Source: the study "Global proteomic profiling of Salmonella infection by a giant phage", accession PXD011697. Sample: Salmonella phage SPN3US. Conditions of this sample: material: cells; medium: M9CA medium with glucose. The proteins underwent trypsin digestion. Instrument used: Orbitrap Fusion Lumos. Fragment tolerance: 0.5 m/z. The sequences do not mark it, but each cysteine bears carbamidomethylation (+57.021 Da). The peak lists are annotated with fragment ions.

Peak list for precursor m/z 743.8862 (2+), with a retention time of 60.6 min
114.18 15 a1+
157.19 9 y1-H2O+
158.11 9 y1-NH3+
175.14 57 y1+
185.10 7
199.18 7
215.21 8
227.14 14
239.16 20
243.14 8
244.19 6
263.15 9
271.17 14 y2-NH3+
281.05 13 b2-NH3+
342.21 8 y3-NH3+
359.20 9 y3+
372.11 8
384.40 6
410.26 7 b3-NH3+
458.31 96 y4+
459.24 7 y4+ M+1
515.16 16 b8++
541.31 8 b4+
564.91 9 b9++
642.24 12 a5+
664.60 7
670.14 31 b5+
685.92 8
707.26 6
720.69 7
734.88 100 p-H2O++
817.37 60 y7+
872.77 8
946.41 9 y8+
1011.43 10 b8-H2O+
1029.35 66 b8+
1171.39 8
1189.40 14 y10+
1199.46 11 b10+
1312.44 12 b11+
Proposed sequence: [Acetyl]-VRENEPFDVALR (confidence 80%)
Neutral mass: 1485.758 Da